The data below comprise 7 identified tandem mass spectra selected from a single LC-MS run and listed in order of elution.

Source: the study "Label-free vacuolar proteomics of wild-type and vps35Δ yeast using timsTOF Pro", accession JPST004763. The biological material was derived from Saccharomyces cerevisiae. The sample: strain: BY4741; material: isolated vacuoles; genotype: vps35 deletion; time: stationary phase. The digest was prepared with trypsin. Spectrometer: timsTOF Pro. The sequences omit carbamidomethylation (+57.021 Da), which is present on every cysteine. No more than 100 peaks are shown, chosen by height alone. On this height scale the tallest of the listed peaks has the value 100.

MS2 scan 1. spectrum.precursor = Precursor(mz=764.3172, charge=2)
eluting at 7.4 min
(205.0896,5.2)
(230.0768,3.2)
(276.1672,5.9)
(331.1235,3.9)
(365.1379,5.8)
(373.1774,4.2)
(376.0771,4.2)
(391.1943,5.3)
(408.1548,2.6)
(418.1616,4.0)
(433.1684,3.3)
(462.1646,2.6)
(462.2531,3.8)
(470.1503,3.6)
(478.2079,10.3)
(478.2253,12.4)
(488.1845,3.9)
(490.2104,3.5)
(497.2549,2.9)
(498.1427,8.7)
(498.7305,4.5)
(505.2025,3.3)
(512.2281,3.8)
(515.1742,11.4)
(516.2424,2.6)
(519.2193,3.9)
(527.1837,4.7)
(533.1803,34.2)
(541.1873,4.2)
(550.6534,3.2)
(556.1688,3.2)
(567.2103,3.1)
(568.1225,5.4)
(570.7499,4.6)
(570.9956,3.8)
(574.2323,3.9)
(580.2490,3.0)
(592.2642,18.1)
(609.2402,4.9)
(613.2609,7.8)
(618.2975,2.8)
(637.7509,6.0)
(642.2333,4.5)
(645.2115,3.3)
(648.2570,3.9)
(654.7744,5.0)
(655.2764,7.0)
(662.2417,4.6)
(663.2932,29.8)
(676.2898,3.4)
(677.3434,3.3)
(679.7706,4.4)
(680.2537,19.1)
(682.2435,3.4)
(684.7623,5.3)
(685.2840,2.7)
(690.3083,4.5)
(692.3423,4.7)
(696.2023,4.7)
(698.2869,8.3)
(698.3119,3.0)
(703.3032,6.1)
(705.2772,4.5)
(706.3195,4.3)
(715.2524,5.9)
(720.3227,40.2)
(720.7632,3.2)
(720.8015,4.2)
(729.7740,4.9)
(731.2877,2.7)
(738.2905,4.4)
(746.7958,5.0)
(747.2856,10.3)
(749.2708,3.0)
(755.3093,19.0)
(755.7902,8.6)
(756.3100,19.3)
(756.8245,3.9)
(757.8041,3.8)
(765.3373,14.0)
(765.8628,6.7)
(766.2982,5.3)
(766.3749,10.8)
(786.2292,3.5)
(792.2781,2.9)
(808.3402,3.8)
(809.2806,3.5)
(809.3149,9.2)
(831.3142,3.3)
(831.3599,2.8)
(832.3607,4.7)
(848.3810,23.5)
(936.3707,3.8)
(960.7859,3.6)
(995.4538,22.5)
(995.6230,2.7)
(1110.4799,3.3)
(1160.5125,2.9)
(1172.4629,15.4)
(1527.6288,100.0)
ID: SDTNDFQQNSDTR
Estimated confidence: very strong
Calculated mass: 1526.6233 Da
Precursor error: -2.3 ppm
Cleavages seen: 10 of 12
Peaks accounted for:
276.1672: y2
331.1235: internal DTN
373.1774: y3-H2O
391.1943: y3
418.1616: b4
478.2253: y4
505.2025: internal NDFQ
515.1742: b5-H2O
519.2193: internal DFQQ
533.1803: b5
592.2642: y5
654.7744: y11-NH3++
655.2764: y11-NH3++ isotope
662.2417: b6-H2O
663.2932: y11++
680.2537: b6
703.3032: y6-NH3
720.3227: y6
720.8015: y12++
755.3093: precursor-H2O++
831.3599: y7-NH3
848.3810: y7
936.3707: b8
995.4538: y8
1110.4799: y9
1527.6288: precursor

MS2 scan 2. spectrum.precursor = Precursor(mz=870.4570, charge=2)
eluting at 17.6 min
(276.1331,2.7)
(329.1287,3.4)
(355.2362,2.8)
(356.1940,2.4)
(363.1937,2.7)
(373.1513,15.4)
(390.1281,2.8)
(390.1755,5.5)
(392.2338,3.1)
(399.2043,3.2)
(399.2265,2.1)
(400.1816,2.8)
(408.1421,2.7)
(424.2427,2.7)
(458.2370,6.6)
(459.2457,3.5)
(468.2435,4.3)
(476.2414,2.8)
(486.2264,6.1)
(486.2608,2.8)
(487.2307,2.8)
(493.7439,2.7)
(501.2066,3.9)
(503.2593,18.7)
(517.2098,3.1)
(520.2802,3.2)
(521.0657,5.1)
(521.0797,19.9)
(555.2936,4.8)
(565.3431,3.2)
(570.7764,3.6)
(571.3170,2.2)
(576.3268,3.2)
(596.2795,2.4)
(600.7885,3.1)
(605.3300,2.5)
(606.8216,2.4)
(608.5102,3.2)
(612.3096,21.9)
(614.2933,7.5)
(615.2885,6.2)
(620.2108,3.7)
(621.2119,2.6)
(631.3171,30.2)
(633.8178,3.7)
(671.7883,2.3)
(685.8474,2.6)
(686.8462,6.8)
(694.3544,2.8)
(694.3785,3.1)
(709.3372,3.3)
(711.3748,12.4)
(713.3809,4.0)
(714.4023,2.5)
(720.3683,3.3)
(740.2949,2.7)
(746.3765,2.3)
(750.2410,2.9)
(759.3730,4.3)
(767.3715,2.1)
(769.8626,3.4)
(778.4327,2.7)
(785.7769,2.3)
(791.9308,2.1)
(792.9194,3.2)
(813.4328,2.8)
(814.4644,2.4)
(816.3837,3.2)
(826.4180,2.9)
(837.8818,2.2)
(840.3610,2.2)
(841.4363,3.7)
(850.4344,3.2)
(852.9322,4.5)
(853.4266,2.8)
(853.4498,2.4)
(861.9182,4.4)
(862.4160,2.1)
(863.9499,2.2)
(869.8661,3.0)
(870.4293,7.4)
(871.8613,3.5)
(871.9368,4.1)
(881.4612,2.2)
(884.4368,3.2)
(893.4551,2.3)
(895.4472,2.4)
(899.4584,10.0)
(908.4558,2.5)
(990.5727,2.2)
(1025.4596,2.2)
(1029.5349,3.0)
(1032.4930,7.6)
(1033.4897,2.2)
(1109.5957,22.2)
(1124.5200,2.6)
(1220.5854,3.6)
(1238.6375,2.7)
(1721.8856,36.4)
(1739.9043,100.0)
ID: QFNLQPISTPENVPR
Estimated confidence: strong
Calculated mass: 1738.9002 Da
Precursor error: -0.5 ppm
Cleavages seen: 6 of 14
Peaks accounted for:
276.1331: b2
356.1940: internal NLQ
373.1513: b3-NH3
390.1755: b3
503.2593: b4
555.2936: y10++
614.2933: b5-NH3
631.3171: b5
694.3544: y6-NH3
711.3748: y6
899.4584: y8
1029.5349: b9
1109.5957: y10
1739.9043: precursor

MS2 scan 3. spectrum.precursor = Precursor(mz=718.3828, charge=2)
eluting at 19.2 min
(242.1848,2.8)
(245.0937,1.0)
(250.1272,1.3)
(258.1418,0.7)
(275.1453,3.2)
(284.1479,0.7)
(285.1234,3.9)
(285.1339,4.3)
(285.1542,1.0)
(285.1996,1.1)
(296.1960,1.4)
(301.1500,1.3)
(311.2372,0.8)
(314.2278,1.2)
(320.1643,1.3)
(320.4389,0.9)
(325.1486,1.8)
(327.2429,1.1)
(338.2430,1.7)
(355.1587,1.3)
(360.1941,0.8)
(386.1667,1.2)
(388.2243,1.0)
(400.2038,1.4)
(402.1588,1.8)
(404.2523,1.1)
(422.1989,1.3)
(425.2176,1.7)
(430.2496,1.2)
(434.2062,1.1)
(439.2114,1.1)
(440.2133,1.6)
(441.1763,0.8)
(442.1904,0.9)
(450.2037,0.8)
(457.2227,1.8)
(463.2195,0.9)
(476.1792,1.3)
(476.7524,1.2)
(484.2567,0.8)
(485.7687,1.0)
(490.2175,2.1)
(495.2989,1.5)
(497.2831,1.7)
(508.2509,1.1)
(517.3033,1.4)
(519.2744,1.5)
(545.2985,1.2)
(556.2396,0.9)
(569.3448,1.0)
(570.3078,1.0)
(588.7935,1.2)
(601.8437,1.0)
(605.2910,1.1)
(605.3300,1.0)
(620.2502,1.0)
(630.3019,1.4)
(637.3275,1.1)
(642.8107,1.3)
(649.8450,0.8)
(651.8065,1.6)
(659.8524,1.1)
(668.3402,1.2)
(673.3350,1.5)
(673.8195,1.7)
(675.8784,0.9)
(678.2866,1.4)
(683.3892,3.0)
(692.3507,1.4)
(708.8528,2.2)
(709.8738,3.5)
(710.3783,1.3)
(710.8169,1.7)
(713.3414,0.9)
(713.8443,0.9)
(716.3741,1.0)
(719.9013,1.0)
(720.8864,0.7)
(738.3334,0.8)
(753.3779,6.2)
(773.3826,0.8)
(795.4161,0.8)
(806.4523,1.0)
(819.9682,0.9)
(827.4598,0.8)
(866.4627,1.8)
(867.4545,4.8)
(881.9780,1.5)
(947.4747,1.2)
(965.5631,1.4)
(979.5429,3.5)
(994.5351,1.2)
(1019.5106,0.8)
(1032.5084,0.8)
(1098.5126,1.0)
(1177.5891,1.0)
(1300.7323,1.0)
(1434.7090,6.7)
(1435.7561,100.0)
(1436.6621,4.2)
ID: HFTALIFSDGSIK
Estimated confidence: strong
Calculated mass: 1434.7507 Da
Precursor error: +0.2 ppm
Cleavages seen: 8 of 12
Peaks accounted for:
242.1848: y2-H2O
285.1339: b2
404.2523: y4
425.2176: y8-NH3++
439.2114: b4-H2O
457.2227: b4
519.2744: y5
570.3078: b5
588.7935: b11++
649.8450: y12++
683.3892: b6
709.8738: precursor-NH3++
710.3783: precursor-NH3++ isotope
753.3779: y7
866.4627: y8
979.5429: y9
1032.5084: b9
1435.7561: precursor

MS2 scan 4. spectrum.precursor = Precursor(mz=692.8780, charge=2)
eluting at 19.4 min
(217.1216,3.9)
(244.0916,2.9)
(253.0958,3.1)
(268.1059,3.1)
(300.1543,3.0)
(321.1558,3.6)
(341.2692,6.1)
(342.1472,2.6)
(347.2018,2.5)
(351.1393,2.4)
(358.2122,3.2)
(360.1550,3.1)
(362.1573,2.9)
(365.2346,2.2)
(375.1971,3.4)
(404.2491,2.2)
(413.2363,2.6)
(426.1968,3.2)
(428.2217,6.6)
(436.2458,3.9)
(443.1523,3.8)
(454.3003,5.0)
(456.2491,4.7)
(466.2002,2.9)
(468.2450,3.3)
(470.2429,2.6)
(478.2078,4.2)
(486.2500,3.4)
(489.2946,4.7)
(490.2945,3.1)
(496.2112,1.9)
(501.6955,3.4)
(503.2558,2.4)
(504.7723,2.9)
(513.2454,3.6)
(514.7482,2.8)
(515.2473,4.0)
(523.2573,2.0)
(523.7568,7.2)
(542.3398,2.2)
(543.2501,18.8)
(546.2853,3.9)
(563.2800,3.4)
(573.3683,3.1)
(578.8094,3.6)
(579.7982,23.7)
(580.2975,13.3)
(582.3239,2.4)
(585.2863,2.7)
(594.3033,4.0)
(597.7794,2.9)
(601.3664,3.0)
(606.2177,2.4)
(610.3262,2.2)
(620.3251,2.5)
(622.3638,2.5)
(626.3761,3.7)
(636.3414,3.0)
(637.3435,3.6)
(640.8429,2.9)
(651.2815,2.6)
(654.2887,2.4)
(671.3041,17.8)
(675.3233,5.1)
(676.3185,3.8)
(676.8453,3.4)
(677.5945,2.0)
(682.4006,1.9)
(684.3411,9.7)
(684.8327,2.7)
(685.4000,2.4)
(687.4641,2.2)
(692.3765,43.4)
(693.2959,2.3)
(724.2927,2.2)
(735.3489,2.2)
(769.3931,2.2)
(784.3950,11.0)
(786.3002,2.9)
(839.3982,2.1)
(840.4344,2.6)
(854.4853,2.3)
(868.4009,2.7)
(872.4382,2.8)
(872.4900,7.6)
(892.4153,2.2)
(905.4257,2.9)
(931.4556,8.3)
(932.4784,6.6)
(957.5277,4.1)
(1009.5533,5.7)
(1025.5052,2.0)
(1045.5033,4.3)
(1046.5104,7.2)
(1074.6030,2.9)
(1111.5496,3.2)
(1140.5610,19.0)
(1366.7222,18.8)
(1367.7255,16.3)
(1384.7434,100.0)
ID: LILNFLQDHGSK
Estimated confidence: very strong
Calculated mass: 1383.7510 Da
Precursor error: -6.9 ppm
Cleavages seen: 8 of 11
Peaks accounted for:
217.1216: y2-NH3
428.2217: y4
454.3003: b4
503.2558: internal NFLQ
514.7482: y9-NH3++
523.2573: y9++
543.2501: y5
579.7982: y10++
580.2975: y10++ isotope
601.3664: b5
636.3414: y11++
654.2887: y6-NH3
671.3041: y6
784.3950: y7
931.4556: y8
957.5277: b8
1045.5033: y9
1140.5610: y10-H2O

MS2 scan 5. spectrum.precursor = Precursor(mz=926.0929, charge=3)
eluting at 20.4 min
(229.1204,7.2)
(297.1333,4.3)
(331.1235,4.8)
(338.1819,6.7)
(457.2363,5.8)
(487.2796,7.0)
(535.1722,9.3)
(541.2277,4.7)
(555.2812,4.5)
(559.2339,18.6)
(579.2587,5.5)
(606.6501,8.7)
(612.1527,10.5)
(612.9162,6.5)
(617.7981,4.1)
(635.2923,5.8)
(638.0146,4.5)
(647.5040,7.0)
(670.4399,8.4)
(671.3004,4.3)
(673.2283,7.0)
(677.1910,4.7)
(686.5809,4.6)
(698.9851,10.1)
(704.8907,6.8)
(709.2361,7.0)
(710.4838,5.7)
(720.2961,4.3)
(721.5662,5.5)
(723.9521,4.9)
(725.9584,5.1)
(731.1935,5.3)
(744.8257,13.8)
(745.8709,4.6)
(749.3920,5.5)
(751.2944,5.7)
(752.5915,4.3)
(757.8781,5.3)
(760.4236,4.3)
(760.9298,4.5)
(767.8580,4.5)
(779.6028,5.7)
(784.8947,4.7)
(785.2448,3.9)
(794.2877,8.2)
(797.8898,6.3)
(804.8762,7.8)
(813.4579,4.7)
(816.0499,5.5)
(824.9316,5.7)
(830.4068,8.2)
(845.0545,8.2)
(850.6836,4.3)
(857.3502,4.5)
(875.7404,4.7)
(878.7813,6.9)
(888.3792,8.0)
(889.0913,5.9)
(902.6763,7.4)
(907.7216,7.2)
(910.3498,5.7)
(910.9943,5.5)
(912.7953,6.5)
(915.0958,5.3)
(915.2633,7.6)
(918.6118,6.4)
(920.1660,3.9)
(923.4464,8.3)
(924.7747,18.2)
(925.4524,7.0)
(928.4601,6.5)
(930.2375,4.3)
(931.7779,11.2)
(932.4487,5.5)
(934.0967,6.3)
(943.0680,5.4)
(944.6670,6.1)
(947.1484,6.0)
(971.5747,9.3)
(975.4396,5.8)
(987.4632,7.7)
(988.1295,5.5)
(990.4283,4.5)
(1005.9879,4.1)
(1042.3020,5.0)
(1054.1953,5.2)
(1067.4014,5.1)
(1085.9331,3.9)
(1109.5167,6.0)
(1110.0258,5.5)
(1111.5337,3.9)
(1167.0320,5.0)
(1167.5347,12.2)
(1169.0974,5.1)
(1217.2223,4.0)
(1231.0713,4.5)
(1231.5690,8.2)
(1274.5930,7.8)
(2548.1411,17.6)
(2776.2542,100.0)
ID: DLSQDPEIVNTLYMDYDNYPDKK
Estimated confidence: strong
Calculated mass: 2775.2585 Da
Precursor error: -0.6 ppm
Cleavages seen: 7 of 22
Peaks accounted for:
229.1204: b2
487.2796: y4
541.2277: b5-H2O
559.2339: b5
579.2587: y9++
987.4632: y16-H2O++
1109.5167: y18++
1110.0258: y18++ isotope
1111.5337: b10
1167.0320: y19++
1167.5347: y19++ isotope
1231.0713: y20++
1231.5690: y20++ isotope
1274.5930: y21++
2548.1411: y21
2776.2542: precursor

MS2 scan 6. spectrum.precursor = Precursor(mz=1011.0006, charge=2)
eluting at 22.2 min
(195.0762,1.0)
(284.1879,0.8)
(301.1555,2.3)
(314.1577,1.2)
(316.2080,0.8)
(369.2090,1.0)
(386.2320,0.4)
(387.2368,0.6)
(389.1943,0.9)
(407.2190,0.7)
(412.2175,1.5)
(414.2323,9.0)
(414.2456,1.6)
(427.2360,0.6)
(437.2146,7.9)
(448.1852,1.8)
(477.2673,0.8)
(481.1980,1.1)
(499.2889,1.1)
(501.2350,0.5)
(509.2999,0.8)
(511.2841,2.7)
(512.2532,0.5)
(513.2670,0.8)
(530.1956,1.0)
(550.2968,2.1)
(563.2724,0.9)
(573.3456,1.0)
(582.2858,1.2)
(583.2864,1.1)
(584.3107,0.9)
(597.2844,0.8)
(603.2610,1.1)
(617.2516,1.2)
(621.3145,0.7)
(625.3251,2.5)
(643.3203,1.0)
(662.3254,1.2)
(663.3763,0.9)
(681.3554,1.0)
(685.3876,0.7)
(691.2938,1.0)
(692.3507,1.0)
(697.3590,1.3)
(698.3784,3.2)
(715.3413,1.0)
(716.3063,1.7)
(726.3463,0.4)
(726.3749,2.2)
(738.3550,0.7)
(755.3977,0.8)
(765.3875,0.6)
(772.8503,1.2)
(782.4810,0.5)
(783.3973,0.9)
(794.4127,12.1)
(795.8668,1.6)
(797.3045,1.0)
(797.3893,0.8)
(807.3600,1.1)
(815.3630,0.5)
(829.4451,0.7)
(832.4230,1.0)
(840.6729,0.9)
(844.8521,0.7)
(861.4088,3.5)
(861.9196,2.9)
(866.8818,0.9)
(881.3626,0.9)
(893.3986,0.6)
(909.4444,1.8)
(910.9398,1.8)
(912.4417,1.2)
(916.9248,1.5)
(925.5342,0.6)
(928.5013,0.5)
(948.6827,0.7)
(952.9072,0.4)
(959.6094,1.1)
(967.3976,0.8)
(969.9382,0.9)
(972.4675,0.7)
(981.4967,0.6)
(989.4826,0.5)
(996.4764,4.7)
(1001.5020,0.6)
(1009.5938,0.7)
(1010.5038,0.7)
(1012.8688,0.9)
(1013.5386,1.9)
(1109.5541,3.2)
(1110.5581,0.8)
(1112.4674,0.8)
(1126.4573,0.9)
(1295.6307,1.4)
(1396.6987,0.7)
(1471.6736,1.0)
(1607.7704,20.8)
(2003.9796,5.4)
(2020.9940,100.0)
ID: LSVNPNTGELSDPFLFDR
Estimated confidence: very strong
Calculated mass: 2019.9902 Da
Precursor error: -1.7 ppm
Cleavages seen: 14 of 17
Peaks accounted for:
414.2323: b4
437.2146: y3
511.2841: b5
550.2968: y4
625.3251: b6
697.3590: y5
698.3784: a7
726.3749: b7
755.3977: a8
765.3875: b8-H2O
783.3973: b8
794.4127: y6
795.8668: y14-NH3++
861.4088: y15++
909.4444: y7
910.9398: y16++
912.4417: b9
996.4764: y8
1109.5541: y9
1110.5581: y9 isotope
1295.6307: y11
1471.6736: b14
1607.7704: y14
2020.9940: precursor

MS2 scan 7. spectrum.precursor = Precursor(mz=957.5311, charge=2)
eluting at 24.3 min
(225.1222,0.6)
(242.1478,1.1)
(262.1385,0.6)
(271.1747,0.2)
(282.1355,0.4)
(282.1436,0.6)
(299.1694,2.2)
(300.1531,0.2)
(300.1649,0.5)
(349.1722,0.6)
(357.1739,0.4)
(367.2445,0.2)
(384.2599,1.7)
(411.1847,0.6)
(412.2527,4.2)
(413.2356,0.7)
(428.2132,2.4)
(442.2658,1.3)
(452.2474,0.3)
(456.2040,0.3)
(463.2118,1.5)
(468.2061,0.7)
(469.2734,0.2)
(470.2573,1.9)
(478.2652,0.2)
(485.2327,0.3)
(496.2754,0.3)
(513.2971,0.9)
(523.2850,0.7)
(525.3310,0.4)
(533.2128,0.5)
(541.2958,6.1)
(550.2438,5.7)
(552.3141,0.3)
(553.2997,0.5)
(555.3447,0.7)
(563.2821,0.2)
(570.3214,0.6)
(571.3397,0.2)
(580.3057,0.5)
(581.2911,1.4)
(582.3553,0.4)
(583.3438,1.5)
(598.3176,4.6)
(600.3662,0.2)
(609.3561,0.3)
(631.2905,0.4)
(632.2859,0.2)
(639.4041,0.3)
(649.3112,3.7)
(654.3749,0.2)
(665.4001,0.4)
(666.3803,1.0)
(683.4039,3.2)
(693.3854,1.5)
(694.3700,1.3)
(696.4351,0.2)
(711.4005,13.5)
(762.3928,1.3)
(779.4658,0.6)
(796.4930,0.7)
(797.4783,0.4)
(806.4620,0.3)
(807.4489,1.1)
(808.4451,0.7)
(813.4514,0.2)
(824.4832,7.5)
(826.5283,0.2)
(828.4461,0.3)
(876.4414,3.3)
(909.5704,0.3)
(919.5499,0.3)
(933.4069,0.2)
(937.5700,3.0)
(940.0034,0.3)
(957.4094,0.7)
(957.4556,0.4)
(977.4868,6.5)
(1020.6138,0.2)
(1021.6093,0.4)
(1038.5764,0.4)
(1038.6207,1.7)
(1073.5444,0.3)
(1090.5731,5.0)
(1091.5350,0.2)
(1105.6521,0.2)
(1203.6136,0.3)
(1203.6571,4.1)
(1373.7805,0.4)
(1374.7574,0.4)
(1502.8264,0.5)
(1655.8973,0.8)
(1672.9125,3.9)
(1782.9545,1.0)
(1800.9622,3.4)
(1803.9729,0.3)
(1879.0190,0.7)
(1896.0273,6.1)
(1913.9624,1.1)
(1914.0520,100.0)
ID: IQGLEGIILTNIVSNSDK
Estimated confidence: very strong
Calculated mass: 1913.0470 Da
Precursor error: +0.4 ppm
Cleavages seen: 16 of 17
Peaks accounted for:
225.1222: b2-NH3
242.1478: b2
262.1385: y2
271.1747: a3
282.1436: b3-NH3
299.1694: b3
300.1531: internal GLE
349.1722: y3
357.1739: internal GLEG
384.2599: a4
412.2527: b4
413.2356: internal LEGI
428.2132: internal QGLE
442.2658: internal ILTN
463.2118: y4
513.2971: a5
523.2850: b5-H2O
533.2128: y5-NH3
541.2958: b5
550.2438: y5
570.3214: a6
580.3057: b6-H2O
581.2911: b6-NH3
598.3176: b6
632.2859: y6-NH3
649.3112: y6
683.4039: a7
693.3854: b7-H2O
694.3700: b7-NH3
711.4005: b7
762.3928: y7
796.4930: a8
806.4620: b8-H2O
807.4489: b8-NH3
808.4451: b8-NH3 isotope
824.4832: b8
828.4461: y16-NH3++
876.4414: y8
909.5704: a9
919.5499: b9-H2O
937.5700: b9
977.4868: y9
1020.6138: b10-H2O
1038.6207: b10
1073.5444: y10-NH3
1090.5731: y10
1203.6571: y11
1655.8973: y16-NH3
1672.9125: y16
1782.9545: y17-H2O
1800.9622: y17
1914.0520: precursor